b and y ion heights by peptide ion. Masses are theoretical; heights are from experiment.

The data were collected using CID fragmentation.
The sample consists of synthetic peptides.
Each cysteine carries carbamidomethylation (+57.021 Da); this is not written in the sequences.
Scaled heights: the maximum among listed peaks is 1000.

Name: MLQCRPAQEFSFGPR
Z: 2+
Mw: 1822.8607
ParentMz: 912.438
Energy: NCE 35
mz_values: [329.193, 373.190, 476.262, 533.221, 563.294, 631.294, 646.331, 674.810, 689.322, 710.362, 726.346, 748.345, 790.375, 825.382, 839.405, 846.917, 857.412, 967.463, 985.471, 1038.500, 1114.513, 1135.553, 1261.582, 1291.654, 1348.614, 1495.682, 1552.703, 1649.756]
intensity_values: [30, 30, 40, 40, 60, 10, 50, 30, 260, 390, 40, 20, 80, 10, 140, 60, 70, 60, 80, 50, 340, 1000, 80, 10, 100, 130, 100, 40]
ann: ["y_3", "b_3", "y_4", "b_4", "y_5", "b_10++", "y_11++", "b_11++", "b_5", "y_6", "y_12++", "b_12++", "y_13++", "b_14++", "y_7", "y_14++", "b_7", "y_8", "b_8", "y_9", "b_9", "y_10", "b_10", "y_11", "b_11", "b_12", "b_13", "b_14"]

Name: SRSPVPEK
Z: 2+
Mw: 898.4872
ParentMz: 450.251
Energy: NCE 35
mz_values: [147.113, 244.140, 276.155, 312.677, 331.172, 373.208, 377.198, 406.735, 527.294, 569.329, 624.346, 656.361, 753.389]
intensity_values: [80, 40, 30, 50, 20, 600, 20, 20, 1000, 40, 30, 50, 300]
ann: ["y_1", "b_2", "y_2", "b_6++", "b_3", "y_3", "b_7++", "y_7++", "b_5", "y_5", "b_6", "y_6", "b_7"]

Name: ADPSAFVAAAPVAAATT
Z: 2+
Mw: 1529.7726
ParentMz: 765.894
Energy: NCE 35
mz_values: [442.193, 589.262, 630.346, 688.330, 701.383, 759.367, 772.420, 830.404, 843.457, 901.441, 942.525, 1089.594, 1097.563, 1168.600, 1239.637, 1310.674]
intensity_values: [40, 90, 340, 350, 670, 40, 50, 1000, 300, 440, 70, 70, 20, 20, 30, 40]
ann: ["b_5", "b_6", "y_7", "b_7", "y_8", "b_8", "y_9", "b_9", "y_10", "b_10", "y_11", "y_12", "b_12", "b_13", "b_14", "b_15"]

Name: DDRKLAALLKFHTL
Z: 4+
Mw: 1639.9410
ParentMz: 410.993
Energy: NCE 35
mz_values: [132.102, 185.608, 231.061, 233.150, 257.477, 258.132, 259.142, 314.674, 323.190, 332.866, 350.193, 370.208, 375.564, 376.238, 379.732, 385.711, 387.162, 418.936, 436.274, 442.253, 470.273, 470.970, 498.795, 503.956, 507.311, 509.312, 515.257, 517.277, 562.843, 563.853, 628.341, 645.372, 699.378, 704.907, 758.456, 883.500]
intensity_values: [40, 60, 170, 100, 20, 20, 10, 110, 20, 20, 40, 150, 10, 110, 20, 50, 20, 20, 20, 160, 330, 1000, 480, 890, 110, 10, 110, 60, 20, 60, 30, 40, 20, 20, 10, 10]
ann: ["y_1", "y_3++", "b_2", "y_2", "b_7+++", "b_4++", "y_4++", "b_5++", "y_5++", "b_9+++", "b_6++", "y_3", "b_10+++", "y_10+++", "y_6++", "b_7++", "b_3", "y_11+++", "y_7++", "b_8++", "b_12+++", "y_12+++", "b_9++", "b_13+++", "y_9++", "y_13+++", "b_4", "y_4", "b_10++", "y_10++", "b_5", "y_5", "b_6", "b_12++", "y_6", "b_8"]

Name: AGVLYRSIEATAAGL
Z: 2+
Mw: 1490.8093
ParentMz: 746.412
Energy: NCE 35
mz_values: [260.160, 331.198, 341.218, 432.245, 495.274, 503.282, 504.282, 530.793, 581.317, 616.835, 632.325, 652.354, 660.383, 680.865, 682.383, 710.893, 832.441, 860.499, 988.542, 989.541, 1060.579, 1151.605, 1161.626, 1232.663, 1264.690, 1303.700, 1360.722]
intensity_values: [50, 100, 20, 110, 10, 110, 40, 30, 110, 430, 150, 480, 80, 1000, 60, 20, 50, 240, 50, 310, 330, 40, 350, 240, 20, 20, 10]
ann: ["y_3", "y_4", "b_4", "y_5", "b_9++", "y_6", "b_5", "b_10++", "b_11++", "b_12++", "y_7", "b_13++", "b_6", "b_14++", "y_13++", "y_14++", "y_9", "b_8", "y_10", "b_9", "b_10", "y_11", "b_11", "b_12", "y_12", "b_13", "b_14"]

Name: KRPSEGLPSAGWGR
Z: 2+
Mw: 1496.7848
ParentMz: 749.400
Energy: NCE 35
mz_values: [232.140, 285.203, 365.685, 418.220, 422.227, 433.248, 469.288, 475.241, 515.259, 540.793, 546.278, 558.775, 598.331, 607.302, 633.310, 633.833, 655.352, 662.344, 685.352, 730.363, 768.436, 843.447, 865.489, 900.469, 952.521, 1023.558, 1029.511, 1080.580, 1116.543, 1213.596, 1266.659, 1323.680, 1369.697]
intensity_values: [10, 170, 30, 20, 10, 10, 20, 50, 10, 20, 60, 20, 240, 50, 30, 40, 60, 40, 540, 320, 110, 40, 20, 430, 30, 50, 50, 70, 30, 1000, 20, 90, 10]
ann: ["y_2", "b_2", "y_7++", "y_3", "y_8++", "b_8++", "b_4", "y_4", "y_10++", "b_11++", "y_5", "y_11++", "b_5", "y_12++", "y_6", "b_12++", "b_6", "b_13++", "y_13++", "y_7", "b_7", "y_8", "b_8", "y_9", "b_9", "b_10", "y_10", "b_11", "y_11", "y_12", "b_12", "b_13", "y_13"]

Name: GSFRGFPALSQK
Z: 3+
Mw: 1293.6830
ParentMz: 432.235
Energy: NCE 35
mz_values: [238.147, 275.171, 322.192, 326.664, 362.203, 375.190, 410.709, 448.230, 467.251, 475.287, 502.288, 510.767, 546.325, 575.822, 619.338, 643.377, 652.320, 820.410]
intensity_values: [30, 10, 1000, 190, 150, 180, 330, 30, 180, 280, 20, 60, 150, 120, 10, 340, 370, 30]
ann: ["y_4++", "y_2", "y_6++", "b_6++", "y_3", "b_7++", "b_8++", "b_4", "b_9++", "y_4", "y_9++", "b_10++", "y_5", "y_10++", "y_11++", "y_6", "b_6", "b_8"]

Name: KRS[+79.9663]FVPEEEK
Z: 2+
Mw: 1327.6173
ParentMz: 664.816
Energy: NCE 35
mz_values: [276.155, 285.203, 405.198, 452.202, 522.718, 527.242, 534.241, 591.763, 599.270, 600.768, 631.293, 698.339, 730.362, 877.430, 924.434, 1044.429, 1053.476, 1182.519, 1200.530]
intensity_values: [140, 50, 80, 30, 20, 40, 90, 230, 130, 1000, 930, 550, 80, 80, 170, 70, 300, 80, 40]
ann: ["y_2", "b_2", "y_3", "b_3", "y_8++", "b_8++", "y_4", "b_9++", "b_4", "y_9++", "y_5", "b_5", "y_6", "y_7", "b_7", "y_8", "b_8", "b_9", "y_9"]